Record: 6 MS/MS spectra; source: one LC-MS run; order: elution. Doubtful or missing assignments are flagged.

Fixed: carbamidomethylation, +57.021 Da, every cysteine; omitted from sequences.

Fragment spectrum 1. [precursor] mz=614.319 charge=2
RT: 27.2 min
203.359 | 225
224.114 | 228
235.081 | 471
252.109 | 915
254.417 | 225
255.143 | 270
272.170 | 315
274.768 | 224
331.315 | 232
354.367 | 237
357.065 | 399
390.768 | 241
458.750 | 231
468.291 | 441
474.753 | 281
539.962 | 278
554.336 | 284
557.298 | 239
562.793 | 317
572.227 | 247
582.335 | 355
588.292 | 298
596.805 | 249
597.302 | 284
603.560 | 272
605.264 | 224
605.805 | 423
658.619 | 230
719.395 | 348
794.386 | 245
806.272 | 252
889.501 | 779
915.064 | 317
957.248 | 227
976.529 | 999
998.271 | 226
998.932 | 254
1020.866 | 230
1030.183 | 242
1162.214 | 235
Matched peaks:
272.170  y2
468.291  y4
582.335  y5
719.395  y6
889.501  y8
976.529  y9
557.298  y10²⁺
252.109  b2
255.143  y2-NH3
235.081  b2-NH3
224.114  a2
605.805  precursor-NH3²⁺
Assignment: NHSGLHNPVPR (99%)
Chemical formula: C52H82N20O15
Bond coverage: 7 of 10
Stretches of unproven order: G4-L5, P8-V9, P10-R11

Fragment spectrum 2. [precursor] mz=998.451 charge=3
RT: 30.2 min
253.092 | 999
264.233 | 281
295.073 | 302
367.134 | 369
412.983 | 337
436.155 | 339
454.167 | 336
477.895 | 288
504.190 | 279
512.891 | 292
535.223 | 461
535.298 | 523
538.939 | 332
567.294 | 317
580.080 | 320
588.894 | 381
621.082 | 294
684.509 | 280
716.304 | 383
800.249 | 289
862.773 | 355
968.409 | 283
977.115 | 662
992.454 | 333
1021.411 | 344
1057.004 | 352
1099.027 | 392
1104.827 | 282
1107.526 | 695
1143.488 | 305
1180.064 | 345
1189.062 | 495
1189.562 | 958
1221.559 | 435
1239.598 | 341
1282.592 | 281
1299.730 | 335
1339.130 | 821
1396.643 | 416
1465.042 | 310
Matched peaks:
567.294  y9²⁺
253.092  b2
367.134  b3
454.167  b4
716.304  b6
535.298  y9-CH4SO²⁺
436.155  b4-H2O
535.223  b5-H2O
977.115  precursor-CH4SO³⁺
992.454  precursor-H2O³⁺
Assignment: HDNSVYTSNYGVYGSTDM[+15.9949]SSQRKPQR (60%)

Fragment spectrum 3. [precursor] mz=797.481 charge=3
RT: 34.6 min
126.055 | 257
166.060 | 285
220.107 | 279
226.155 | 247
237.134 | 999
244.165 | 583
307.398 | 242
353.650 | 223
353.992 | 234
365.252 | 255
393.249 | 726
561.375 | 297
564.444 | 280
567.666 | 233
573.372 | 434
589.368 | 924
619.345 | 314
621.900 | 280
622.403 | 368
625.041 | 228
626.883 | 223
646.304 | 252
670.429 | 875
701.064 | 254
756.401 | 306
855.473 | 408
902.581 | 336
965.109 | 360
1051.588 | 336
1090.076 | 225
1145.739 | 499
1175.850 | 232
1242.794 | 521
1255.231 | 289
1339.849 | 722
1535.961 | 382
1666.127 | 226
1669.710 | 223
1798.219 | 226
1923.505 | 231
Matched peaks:
244.165  y2
1145.739  y11
573.372  y11²⁺
1242.794  y12
621.900  y12²⁺
1339.849  y13
670.429  y13²⁺
1535.961  y15
237.134  b2
756.401  b7
855.473  b8
1051.588  b10
226.155  y2-H2O
393.249  internal-PPVV
589.368  internal-PPVVPV
619.345  internal-PEPPVV
622.403  y12²⁺ 13C
Assignment: VHPEPPVVPVPPPPKPAIVKAPK (90%)
Chemical formula: C116H188N28O26
Bond coverage: 7 of 22
Stretches of unproven order: V1-H2, P3-V7, P9-V10, P13-A21, P22-K23

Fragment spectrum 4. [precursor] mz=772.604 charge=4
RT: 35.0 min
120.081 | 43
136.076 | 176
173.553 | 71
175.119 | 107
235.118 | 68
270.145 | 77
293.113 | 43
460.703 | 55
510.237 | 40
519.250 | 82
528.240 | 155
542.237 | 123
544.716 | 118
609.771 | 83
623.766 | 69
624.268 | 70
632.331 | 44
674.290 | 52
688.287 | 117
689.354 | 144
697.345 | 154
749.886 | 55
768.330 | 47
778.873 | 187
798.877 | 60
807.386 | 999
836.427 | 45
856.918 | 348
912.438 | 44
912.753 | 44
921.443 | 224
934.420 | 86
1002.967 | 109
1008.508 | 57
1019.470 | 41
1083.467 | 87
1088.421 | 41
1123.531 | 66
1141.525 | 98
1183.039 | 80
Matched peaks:
175.119  y1
519.250  y5
632.331  y6
689.354  y7
836.427  y8
1008.508  y10
1123.531  y11
697.345  y14²⁺
778.873  y15²⁺
807.386  y16²⁺
856.918  y17²⁺
921.443  y18²⁺
1002.967  y19²⁺
1141.525  y22²⁺
460.703  b9²⁺
1083.467  b10
542.237  b10²⁺
623.766  b11²⁺
688.287  b12²⁺
798.877  y16-NH3²⁺
912.438  y18-H2O²⁺
270.145  b3-H2O
1019.470  b10-CH4SO
235.118  internal-PH
293.113  internal-YE
120.081  F immonium
136.076  Y immonium
624.268  b11²⁺ 13C
Assignment: SSLPHHM[+15.9949]GGYYEVGYGGRDATFGLSAGER (98%)
Chemical formula: C134H195N39O44S
Bond coverage: 15 of 28
Stretches of unproven order: S1-M7, G16-R18, A20-T21, S25-E28

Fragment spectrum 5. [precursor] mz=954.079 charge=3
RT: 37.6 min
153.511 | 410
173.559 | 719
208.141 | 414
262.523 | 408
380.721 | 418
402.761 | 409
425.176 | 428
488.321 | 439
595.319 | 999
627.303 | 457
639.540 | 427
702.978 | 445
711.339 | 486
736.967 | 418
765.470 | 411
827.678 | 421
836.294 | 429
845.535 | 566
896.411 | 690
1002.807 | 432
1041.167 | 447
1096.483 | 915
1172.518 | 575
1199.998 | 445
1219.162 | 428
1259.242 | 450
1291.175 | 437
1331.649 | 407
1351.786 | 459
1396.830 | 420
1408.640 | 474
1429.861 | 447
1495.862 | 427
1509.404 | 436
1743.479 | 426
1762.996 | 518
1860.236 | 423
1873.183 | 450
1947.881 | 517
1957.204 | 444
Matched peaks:
595.319  y4
896.411  y7
1172.518  y9
1096.483  b11
Assignment: AFSM[+15.9949]DTPGATTDSVYQFEGEDYREK (60%)

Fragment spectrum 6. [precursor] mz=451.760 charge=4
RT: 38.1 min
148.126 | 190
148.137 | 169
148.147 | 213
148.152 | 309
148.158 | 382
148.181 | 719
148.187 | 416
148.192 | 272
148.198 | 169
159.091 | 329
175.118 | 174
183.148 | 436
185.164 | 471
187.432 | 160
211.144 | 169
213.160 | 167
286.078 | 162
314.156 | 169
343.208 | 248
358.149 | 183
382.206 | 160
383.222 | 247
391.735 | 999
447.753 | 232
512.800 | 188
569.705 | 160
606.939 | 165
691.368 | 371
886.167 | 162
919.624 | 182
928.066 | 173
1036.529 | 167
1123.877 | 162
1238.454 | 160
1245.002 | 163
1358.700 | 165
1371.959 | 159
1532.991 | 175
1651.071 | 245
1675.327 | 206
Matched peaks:
175.118  y1
343.208  y5²⁺
391.735  y6²⁺
512.800  y8²⁺
691.368  y11²⁺
213.160  b2
383.222  y6-NH3²⁺
185.164  a2
358.149  internal-GNW
382.206  internal-PIGN
159.091  W immonium
Assignment: VLPIGNWIEPPKRER (90%)
Chemical formula: C83H134N24O21
Bond coverage: 6 of 14
Stretches of unproven order: V1-L2, P3-I4, G5-W7, I8-E9, P11-E14

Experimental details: The enzyme used for digestion was trypsin. Tandem mass spectra were obtained on Orbitrap Fusion.